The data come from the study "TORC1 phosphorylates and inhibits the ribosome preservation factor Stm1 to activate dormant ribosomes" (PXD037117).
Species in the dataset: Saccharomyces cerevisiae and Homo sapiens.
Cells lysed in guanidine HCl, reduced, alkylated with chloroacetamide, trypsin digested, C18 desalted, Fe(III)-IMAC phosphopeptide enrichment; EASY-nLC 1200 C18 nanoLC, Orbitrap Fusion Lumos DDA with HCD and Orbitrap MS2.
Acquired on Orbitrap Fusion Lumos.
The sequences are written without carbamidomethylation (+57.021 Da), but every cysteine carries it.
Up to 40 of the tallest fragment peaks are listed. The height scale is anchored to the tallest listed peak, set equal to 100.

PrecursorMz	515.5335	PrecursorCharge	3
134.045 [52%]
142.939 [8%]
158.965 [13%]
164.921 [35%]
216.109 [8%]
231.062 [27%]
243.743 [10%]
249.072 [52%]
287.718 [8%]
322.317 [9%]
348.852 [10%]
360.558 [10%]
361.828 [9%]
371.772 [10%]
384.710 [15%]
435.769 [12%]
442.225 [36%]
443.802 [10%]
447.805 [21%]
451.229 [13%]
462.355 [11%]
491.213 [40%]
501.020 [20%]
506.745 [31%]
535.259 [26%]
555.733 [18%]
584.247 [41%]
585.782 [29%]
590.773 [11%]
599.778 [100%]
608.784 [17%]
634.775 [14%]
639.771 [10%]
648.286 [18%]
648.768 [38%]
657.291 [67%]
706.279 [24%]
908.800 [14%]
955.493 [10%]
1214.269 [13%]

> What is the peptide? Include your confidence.
RKRET[+79.9663]DDEGEDD
Match probability: 99%

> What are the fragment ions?
y1+ at 134.045 | y2-H2O+ at 231.062 | y2+ at 249.072 | b6-H3PO4++ at 384.710 | b7-H3PO4++ at 442.225 | b7++ at 491.213 | b8-H3PO4++ at 506.745 | b9-H3PO4++ at 535.259 | b8++ at 555.733 | b9++ at 584.247 | b10-H3PO4++ at 599.778 | b10++ at 648.768 | b11-H3PO4++ at 657.291 | b11++ at 706.279

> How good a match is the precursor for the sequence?
m/z (calc) = 515.5335; error = -0.1 ppm.

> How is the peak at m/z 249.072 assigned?
m/z 249.072 is identified as y2+, representing the last 2 residues (DD), charge 1+.

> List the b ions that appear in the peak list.
b7, b8, b9, b10 and b11.

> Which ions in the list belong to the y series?
y1 and y2.